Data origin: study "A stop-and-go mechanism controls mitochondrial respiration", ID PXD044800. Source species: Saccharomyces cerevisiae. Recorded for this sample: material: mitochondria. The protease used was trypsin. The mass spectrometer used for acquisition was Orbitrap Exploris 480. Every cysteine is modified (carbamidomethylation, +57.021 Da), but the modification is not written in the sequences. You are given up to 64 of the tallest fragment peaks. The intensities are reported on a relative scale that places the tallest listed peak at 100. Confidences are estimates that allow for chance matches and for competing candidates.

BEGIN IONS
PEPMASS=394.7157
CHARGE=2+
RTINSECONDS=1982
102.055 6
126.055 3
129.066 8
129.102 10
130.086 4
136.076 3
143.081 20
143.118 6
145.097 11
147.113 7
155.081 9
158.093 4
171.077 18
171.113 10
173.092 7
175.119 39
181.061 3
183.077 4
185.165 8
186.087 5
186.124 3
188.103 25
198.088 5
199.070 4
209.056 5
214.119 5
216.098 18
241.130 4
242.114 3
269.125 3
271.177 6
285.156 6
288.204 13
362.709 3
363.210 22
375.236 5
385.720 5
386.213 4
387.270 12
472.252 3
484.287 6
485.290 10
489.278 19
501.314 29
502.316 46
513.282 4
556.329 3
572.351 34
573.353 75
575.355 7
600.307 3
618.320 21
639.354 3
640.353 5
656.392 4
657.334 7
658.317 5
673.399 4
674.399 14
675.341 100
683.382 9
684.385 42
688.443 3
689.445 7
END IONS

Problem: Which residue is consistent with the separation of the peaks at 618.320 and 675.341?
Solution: The step is 57.021; glycine (G) has residue mass 57.021 and matches it.

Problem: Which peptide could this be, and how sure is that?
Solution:
1. LGENTVR | very strong, 99%

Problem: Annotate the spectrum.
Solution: 102.055 (imm E), 143.118 (a2), 158.093 (y1-NH3), 171.113 (b2), 175.119 (y1), 375.236 (y3), 472.252 (y4-NH3), 489.278 (y4), 600.307 (y5-H2O), 618.320 (y5), 657.334 (y6-H2O), 658.317 (y6-NH3), 675.341 (y6)

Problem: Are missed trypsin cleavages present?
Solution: Count: 0.

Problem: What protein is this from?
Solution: ATP synthase subunit beta, mitochondrial (ATP2, P00830), residues 87 to 93.